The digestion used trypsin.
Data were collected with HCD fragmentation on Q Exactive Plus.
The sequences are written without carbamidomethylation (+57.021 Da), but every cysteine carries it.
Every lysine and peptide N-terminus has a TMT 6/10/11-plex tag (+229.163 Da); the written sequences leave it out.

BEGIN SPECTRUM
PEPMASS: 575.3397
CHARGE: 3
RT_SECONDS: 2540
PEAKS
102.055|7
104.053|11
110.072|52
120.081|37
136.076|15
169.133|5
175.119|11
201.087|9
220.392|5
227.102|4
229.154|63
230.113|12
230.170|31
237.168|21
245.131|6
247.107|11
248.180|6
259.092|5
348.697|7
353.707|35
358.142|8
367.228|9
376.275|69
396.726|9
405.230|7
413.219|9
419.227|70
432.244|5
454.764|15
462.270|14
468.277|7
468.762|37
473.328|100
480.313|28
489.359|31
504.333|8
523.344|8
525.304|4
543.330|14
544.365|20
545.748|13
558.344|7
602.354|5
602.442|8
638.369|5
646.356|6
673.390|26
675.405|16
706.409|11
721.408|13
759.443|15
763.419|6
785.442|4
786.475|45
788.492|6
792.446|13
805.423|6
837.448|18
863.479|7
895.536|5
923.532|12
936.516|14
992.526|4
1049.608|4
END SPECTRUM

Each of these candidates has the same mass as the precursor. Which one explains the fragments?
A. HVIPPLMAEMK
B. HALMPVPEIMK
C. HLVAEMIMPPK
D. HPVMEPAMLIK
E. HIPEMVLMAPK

Final answer: E, HIPEMVLMAPK. b and y ions matched: 2 for A, 2 for B, 5 for C, 4 for D and 16 for E.

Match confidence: 99%
Marked peaks: 473.328: y2 | 419.227: b5^2 | 376.275: y1 | 110.072: imm H | 468.762: b6^2 | 353.707: b4^2 | 230.170: intact tag | 480.313: b2 | 237.168: y2^2 | 544.365: y3 | 837.448: b5 | 675.405: y4 | 936.516: b6 | 706.409: b4 | 104.053: imm M | 367.228: b1 | 413.219: internal LMAP | 358.142: internal PEM | 102.055: imm E | 788.492: y5 | 245.131: internal LM | 525.304: b7^2 | 1049.608: b7 | 227.102: internal PE
Likely interfering peptide: VATGYAAEEILK/3 at m/z 575.01, with 489.359: y2 | 558.344: b4 | 602.442: y3 | 721.408: b5 | 792.446: b6 | 863.479: b7 | 992.526: b8